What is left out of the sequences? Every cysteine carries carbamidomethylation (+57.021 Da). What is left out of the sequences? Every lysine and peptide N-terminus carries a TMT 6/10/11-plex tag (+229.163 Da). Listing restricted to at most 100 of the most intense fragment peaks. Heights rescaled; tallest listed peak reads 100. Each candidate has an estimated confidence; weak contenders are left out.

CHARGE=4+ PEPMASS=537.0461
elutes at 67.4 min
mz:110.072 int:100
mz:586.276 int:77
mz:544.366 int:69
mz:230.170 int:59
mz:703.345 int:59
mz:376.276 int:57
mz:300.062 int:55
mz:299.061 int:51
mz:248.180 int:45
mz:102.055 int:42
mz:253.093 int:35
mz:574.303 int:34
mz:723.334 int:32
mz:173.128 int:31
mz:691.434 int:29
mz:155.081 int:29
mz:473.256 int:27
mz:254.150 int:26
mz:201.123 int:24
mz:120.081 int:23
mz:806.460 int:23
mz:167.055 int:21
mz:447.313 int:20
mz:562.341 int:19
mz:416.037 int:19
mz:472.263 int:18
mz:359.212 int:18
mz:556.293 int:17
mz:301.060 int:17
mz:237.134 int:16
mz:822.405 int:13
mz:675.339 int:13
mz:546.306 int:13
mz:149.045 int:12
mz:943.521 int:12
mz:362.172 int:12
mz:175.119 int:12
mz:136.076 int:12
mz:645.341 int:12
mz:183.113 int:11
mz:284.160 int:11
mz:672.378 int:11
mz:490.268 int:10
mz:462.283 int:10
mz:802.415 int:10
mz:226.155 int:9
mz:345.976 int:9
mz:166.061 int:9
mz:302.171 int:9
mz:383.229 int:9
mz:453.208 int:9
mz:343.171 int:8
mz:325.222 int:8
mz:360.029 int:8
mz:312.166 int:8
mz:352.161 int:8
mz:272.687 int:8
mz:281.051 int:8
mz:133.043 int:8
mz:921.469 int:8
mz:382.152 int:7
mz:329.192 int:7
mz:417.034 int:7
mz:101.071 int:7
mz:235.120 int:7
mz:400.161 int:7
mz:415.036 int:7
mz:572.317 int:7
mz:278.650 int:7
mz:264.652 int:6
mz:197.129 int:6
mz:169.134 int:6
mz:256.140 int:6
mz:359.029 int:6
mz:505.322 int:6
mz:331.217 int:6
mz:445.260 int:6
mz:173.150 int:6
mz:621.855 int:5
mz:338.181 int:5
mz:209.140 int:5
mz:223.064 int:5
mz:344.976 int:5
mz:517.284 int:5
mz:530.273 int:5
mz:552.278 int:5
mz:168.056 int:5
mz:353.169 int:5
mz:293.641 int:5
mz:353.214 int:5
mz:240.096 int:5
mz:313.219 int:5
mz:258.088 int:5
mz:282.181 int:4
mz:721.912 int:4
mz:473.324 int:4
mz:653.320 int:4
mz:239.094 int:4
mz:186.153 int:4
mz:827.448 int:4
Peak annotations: 376.28 = y1; 447.31 = y2; 544.37 = y3; 272.69 = y3^2; 691.43 = y4; 806.46 = y5; 943.52 = y6; 472.26 = y6^2; 572.32 = y8^2; 621.86 = y9^2; 672.38 = y10^2; 721.91 = y11^2; 359.21 = b1; 473.26 = b2; 574.30 = b3; 703.35 = b4; 802.42 = b5; 556.29 = b3-18; 331.22 = a1; 445.26 = a2; 546.31 = a3; 284.16 = int TVT-18; 302.17 = int TVT; 338.18 = int TVH; 352.16 = int VHD; 400.16 = int HDF; 453.21 = int TVHD; 102.06 = immonium E; 110.07 = immonium H; 120.08 = immonium F; 230.17 = whole tag
Likeliest peptide: ENTEVTVTVHDFPAK
Confidence in the match: 0.99
Formula: C90[13C]8H155N21[15N]2O30 | Calculated monoisotopic mass: 2144.1519 Da | Bond coverage: 13 of 14 | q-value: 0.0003 | Neutral mass: 2144.155 Da

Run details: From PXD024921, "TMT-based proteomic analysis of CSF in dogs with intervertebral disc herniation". Sample origin: Canis lupus familiaris. CSF proteins (35 µg) reduced, alkylated, acetone-precipitated, trypsin-digested, TMT 10-plex labelled with pooled internal standard (131); nano-LC on 50 cm PepMap C18, 120 min gradient, Q Exactive Plus positive DDA Top8. The sample: material: cerebrospinal fluid; multiplexed groups: intervertebral disc herniation and healthy control, with pooled internal standard. Proteins were subjected to digestion with trypsin. Instrument of acquisition: Q Exactive Plus.